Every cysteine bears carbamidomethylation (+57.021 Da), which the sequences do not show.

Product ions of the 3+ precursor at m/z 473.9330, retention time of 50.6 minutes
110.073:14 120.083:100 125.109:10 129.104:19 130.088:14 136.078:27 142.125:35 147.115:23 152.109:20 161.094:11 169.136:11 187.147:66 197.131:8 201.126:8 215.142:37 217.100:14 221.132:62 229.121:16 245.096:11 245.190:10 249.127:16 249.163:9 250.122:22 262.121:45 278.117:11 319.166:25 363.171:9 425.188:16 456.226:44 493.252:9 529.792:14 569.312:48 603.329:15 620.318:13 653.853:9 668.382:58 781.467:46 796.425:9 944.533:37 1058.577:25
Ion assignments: {"y1": 147.115, "y3": 319.166, "y4": 456.226, "y5": 569.312, "y6": 668.382, "y7": 781.467, "y8": 944.533, "y9": 1058.577, "y9^2+": 529.792, "y10^2+": 603.329, "y11^2+": 653.853, "b2": 215.142, "y1-18": 129.104, "y1-17": 130.088, "b2-18": 197.131, "a2": 187.147, "int TF-28": 221.132, "int TF": 249.127, "int NY-28": 250.122, "int FN": 262.121, "int NY": 278.117, "int TFN": 363.171, "int FNY": 425.188, "immonium H": 110.073, "immonium F": 120.083, "immonium Y": 136.078}
Candidate: LTFNYLVLHGDK
How sure: secure, 99%
Calculated monoisotopic mass: 1418.7558 Da | Mass error: +15.0 ppm | Bonds covered: 10 of 11 | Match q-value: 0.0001 | From protein: Acyl-CoA thioesterase (RAK27_10005, A0AAW9JWJ9) | Residues: 88-99 | Taxon: Carnobacterium maltaromaticum

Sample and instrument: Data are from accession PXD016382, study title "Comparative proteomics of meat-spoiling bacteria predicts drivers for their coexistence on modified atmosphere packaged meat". Recorded for this sample: material: bacterial cells; medium: meat simulation medium; time: exponential growth phase. Proteolysis was carried out with trypsin. The peptide ions were fragmented by HCD; the mass spectrometer was Q Exactive HF-X.